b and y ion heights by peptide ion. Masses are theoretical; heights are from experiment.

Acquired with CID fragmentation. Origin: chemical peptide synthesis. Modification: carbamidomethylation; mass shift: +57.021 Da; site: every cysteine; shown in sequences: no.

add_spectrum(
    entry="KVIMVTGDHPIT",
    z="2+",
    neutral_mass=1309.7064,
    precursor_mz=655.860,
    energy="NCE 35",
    mass_to_charge=[228.171, 330.202, 341.255, 467.261, 472.295, 485.737, 491.263, 539.789, 542.279, 571.364, 582.288, 591.813, 596.331, 639.310, 672.411, 729.433, 740.357, 839.426, 844.460, 970.466, 981.519, 1083.550, 1182.619],
    intensity=[20, 100, 40, 30, 80, 20, 110, 110, 20, 160, 599, 20, 999, 140, 60, 20, 260, 160, 90, 200, 400, 320, 140],
    label=["b2", "y3", "b3", "y4", "b4", "y9^2+", "b9^2+", "b10^2+", "y10^2+", "b5", "y5", "y11^2+", "b11^2+", "y6", "b6", "b7", "y7", "y8", "b8", "y9", "b9", "y10", "y11"]
)

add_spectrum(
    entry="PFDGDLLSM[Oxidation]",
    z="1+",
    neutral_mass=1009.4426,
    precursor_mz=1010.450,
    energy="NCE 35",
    mass_to_charge=[360.155, 366.169, 417.177, 479.253, 532.204, 594.280, 645.288, 651.302, 758.372, 766.329, 845.404, 913.397],
    intensity=[310, 40, 160, 90, 979, 10, 539, 80, 999, 80, 869, 40],
    label=["b3", "y3", "b4", "y4", "b5", "y5", "b6", "y6", "b7", "y7", "b8", "y8"]
)

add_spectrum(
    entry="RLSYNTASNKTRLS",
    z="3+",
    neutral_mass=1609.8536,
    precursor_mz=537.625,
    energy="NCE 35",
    mass_to_charge=[219.134, 270.192, 302.692, 317.669, 357.224, 359.714, 368.193, 375.235, 403.230, 403.711, 438.749, 447.227, 476.283, 489.272, 504.249, 520.288, 546.294, 568.296, 604.378, 618.820, 627.826, 634.331, 671.341, 696.871, 718.421, 727.884, 735.378, 753.413, 805.453, 806.416, 876.490, 893.448, 977.537, 1007.490],
    intensity=[20, 60, 60, 30, 100, 330, 300, 100, 240, 170, 210, 90, 999, 160, 80, 569, 10, 20, 340, 70, 40, 500, 70, 60, 559, 70, 480, 40, 819, 719, 190, 150, 40, 110],
    label=["y2", "b2", "y5^2+", "b5^2+", "b3", "y6^2+", "b6^2+", "y3", "y7^2+", "b7^2+", "y8^2+", "b8^2+", "y4", "y9^2+", "b9^2+", "b4", "y10^2+", "b10^2+", "y5", "b11^2+", "y11^2+", "b5", "y12^2+", "b12^2+", "y6", "y13^2+", "b6", "b13^2+", "y7", "b7", "y8", "b8", "y9", "b9"]
)

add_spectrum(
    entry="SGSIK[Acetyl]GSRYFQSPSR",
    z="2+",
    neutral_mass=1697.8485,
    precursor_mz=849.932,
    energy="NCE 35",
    mass_to_charge=[345.177, 359.204, 408.222, 446.236, 489.754, 515.282, 520.767, 563.288, 564.283, 572.304, 574.294, 592.794, 627.317, 659.336, 670.833, 677.847, 719.360, 721.363, 734.389, 762.876, 777.905, 806.416, 815.437, 884.426, 978.500, 1040.527, 1125.569, 1127.559, 1184.581, 1253.627, 1340.659, 1354.686, 1437.712, 1524.744, 1554.802],
    intensity=[90, 350, 20, 579, 40, 80, 50, 60, 90, 40, 290, 160, 20, 40, 140, 100, 120, 629, 240, 70, 300, 370, 649, 999, 270, 50, 539, 50, 90, 809, 869, 30, 20, 300, 20],
    label=["b4", "y3", "b8^2+", "y4", "b9^2+", "b5", "y8^2+", "b10^2+", "y9^2+", "b6", "y5", "y10^2+", "b11^2+", "b7", "b12^2+", "y11^2+", "b13^2+", "y6", "y12^2+", "b14^2+", "y13^2+", "y14^2+", "b8", "y7", "b9", "y8", "b10", "y9", "y10", "b11", "b12", "y11", "b13", "b14", "y13"]
)

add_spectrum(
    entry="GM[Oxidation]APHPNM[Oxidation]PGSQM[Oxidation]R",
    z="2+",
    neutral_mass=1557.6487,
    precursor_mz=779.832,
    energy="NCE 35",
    mass_to_charge=[510.213, 642.285, 677.803, 691.319, 868.344, 1049.450],
    intensity=[699, 500, 200, 400, 200, 999],
    label=["b5", "y11^2+", "y12^2+", "y6", "b8", "y9"]
)

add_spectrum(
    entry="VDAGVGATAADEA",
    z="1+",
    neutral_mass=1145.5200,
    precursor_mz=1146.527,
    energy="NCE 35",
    mass_to_charge=[570.288, 577.246, 648.284, 671.336, 705.305, 742.373, 804.373, 813.410, 861.395, 928.437, 932.432, 1057.480],
    intensity=[70, 40, 20, 60, 100, 120, 40, 20, 110, 20, 180, 999],
    label=["b7", "y6", "y7", "b8", "y8", "b9", "y9", "b10", "y10", "b11", "y11", "b12"]
)

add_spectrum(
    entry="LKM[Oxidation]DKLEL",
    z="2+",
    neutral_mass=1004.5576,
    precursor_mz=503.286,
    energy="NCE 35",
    mass_to_charge=[242.186, 261.145, 373.217, 374.229, 382.697, 389.222, 437.739, 446.744, 617.350, 632.344, 745.428, 764.386, 874.470, 892.481],
    intensity=[230, 70, 90, 30, 30, 100, 979, 999, 90, 100, 160, 549, 80, 30],
    label=["b2", "y2", "b6^2+", "y3", "y6^2+", "b3", "b7^2+", "y7^2+", "y5", "b5", "b6", "y6", "b7", "y7"]
)

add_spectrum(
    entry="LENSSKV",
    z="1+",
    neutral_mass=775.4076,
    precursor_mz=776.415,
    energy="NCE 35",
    mass_to_charge=[243.134, 246.181, 333.213, 357.177, 420.245, 444.209, 531.241, 534.288, 659.336, 663.331],
    intensity=[30, 40, 40, 70, 50, 70, 150, 260, 999, 30],
    label=["b2", "y2", "y3", "b3", "y4", "b4", "b5", "y5", "b6", "y6"]
)

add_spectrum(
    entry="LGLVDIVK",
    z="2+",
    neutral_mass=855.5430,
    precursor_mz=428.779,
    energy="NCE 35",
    mass_to_charge=[147.113, 171.113, 246.181, 284.197, 343.726, 359.265, 372.237, 383.265, 474.292, 498.292, 573.361, 611.376, 686.445, 710.445, 743.466],
    intensity=[70, 350, 50, 250, 380, 110, 10, 110, 400, 80, 949, 50, 999, 100, 949],
    label=["y1", "b2", "y2", "b3", "y6^2+", "y3", "y7^2+", "b4", "y4", "b5", "y5", "b6", "y6", "b7", "y7"]
)

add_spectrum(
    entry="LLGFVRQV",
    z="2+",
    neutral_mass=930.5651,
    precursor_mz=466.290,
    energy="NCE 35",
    mass_to_charge=[227.175, 284.197, 353.206, 402.246, 407.750, 409.748, 431.265, 501.314, 530.334, 648.383, 686.435, 705.404, 814.493, 818.488],
    intensity=[290, 50, 20, 110, 100, 40, 90, 230, 50, 60, 30, 999, 20, 30],
    label=["b2", "b3", "y6^2+", "y3", "b7^2+", "y7^2+", "b4", "y4", "b5", "y5", "b6", "y6", "b7", "y7"]
)